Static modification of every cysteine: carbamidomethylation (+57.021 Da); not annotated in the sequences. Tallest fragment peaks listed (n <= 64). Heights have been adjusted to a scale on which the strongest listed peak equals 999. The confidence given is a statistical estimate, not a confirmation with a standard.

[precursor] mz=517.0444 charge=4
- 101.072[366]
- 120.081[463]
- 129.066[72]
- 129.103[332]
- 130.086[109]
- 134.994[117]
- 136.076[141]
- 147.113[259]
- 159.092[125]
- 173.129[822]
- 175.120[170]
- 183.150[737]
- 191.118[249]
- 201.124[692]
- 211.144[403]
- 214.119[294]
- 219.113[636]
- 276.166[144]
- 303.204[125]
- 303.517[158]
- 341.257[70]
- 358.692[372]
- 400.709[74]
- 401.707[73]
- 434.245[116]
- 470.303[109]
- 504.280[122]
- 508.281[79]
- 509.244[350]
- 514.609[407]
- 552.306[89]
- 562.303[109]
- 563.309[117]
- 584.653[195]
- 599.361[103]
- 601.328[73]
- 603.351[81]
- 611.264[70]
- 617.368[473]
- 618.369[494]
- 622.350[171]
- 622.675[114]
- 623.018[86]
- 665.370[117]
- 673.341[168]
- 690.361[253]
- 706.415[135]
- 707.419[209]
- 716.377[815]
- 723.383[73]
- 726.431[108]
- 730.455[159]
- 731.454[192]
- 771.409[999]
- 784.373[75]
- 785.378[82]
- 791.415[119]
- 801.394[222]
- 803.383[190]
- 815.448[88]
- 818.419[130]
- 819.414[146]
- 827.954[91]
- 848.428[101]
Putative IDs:
1) SLLPLPDKFHGLKDVETR (0.99)
Modified residues: none
Molecular formula: C94H153N25O27
Theoretical neutral mass: 2064.1368 Da
Neutral mass: 2064.148 Da
Stretches of unproven order: S1-L2, P6-D7, F9-D14, V15-E16
Assigned peaks:
- 101.072[366] (none)
- 120.081[463] (Imm-F)
- 129.066[72] (none)
- 129.103[332] (none)
- 130.086[109] (none)
- 134.994[117] (none)
- 136.076[141] (none)
- 147.113[259] (none)
- 159.092[125] (none)
- 173.129[822] (a2)
- 175.120[170] (y1)
- 183.150[737] (none)
- 191.118[249] (none)
- 201.124[692] (b2)
- 211.144[403] (none)
- 214.119[294] (none)
- 219.113[636] (none)
- 276.166[144] (y2)
- 303.204[125] (none)
- 303.517[158] (none)
- 341.257[70] (none)
- 358.692[372] (none)
- 400.709[74] (none)
- 401.707[73] (none)
- 434.245[116] (none)
- 470.303[109] (none)
- 504.280[122] (y4)
- 508.281[79] (none)
- 509.244[350] (none)
- 514.609[407] (y13+++)
- 552.306[89] (y14+++)
- 562.303[109] (none)
- 563.309[117] (none)
- 584.653[195] (y15+++)
- 599.361[103] (none)
- 601.328[73] (y10++)
- 603.351[81] (none)
- 611.264[70] (none)
- 617.368[473] (none)
- 618.369[494] (none)
- 622.350[171] (y16+++)
- 622.675[114] (none)
- 623.018[86] (none)
- 665.370[117] (y11++)
- 673.341[168] (none)
- 690.361[253] (none)
- 706.415[135] (none)
- 707.419[209] (none)
- 716.377[815] (none)
- 723.383[73] (none)
- 726.431[108] (none)
- 730.455[159] (none)
- 731.454[192] (none)
- 771.409[999] (y13++)
- 784.373[75] (none)
- 785.378[82] (none)
- 791.415[119] (none)
- 801.394[222] (none)
- 803.383[190] (none)
- 815.448[88] (none)
- 818.419[130] (none)
- 819.414[146] (none)
- 827.954[91] (y14++)
- 848.428[101] (none)

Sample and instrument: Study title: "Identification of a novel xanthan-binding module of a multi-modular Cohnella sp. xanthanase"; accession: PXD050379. The sample analysed here came from Cohnella sp. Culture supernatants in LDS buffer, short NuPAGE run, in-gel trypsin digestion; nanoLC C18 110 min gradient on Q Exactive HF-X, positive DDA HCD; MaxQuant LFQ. Sample conditions: strain: 56 VKM B-36720; genome: JAZDQE000000000; material: culture supernatant (secretome); extract: in-gel tryptic digest. The peptides come from proteins digested with trypsin. The technique used to fragment the peptides was HCD.